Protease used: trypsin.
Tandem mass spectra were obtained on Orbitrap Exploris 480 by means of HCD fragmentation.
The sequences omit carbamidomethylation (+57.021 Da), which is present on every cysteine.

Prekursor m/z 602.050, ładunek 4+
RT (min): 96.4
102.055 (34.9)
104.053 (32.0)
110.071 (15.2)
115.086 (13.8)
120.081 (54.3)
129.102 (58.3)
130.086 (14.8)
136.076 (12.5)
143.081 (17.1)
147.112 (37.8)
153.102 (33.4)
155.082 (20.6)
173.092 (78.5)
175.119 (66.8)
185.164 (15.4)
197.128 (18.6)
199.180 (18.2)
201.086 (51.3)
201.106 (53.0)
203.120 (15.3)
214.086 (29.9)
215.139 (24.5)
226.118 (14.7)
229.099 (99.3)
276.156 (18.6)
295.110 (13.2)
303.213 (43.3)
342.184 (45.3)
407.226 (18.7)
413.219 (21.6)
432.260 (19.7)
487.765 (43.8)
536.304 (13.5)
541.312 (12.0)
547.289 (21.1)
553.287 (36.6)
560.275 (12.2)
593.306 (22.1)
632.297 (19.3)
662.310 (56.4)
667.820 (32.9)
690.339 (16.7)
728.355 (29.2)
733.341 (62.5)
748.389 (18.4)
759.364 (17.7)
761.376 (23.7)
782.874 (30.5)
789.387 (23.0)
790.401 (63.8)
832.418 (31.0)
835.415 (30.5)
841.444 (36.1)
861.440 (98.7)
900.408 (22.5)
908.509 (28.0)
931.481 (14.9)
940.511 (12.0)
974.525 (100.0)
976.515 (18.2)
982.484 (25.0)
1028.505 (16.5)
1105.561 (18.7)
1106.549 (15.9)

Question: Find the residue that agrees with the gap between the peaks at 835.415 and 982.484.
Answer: That is a gap of 147.069, so it matches phenylalanine (F) (residue mass 147.068).

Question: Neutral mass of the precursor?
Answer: First m/z − 1.00728, then × 4: 2404.171 Da.

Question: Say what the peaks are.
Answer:
147.112 → y1 +K
276.156 → y2 +E
536.304 → y4 +FL
748.389 → y6 +PD
835.415 → y7 +S
982.484 → y8 +F
560.275 → y9^2 +H
632.297 → y11^2 +SG
667.820 → y12^2 +A
733.341 → y13^2 +M
782.874 → y14^2 +V
201.086 → b2 +AE
728.355 → b7
841.444 → b8 +L
940.511 → b9 +V
129.102 → y1-H2O
130.086 → y1-NH3
173.092 → a2
102.055 → imm. E
104.053 → imm. M
110.071 → imm. H
120.081 → imm. F

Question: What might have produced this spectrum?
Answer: AELDKNGLVMASGHFSPDFLEK
Match probability: 0.99
Probable co-eluting peptide: AAGFTDPVLVAANDGVGTK, charge 3, m/z 601.65; its peaks: b2 143.081, y7 690.339, b8 759.364, y8 761.376, y9 832.418, y10 931.481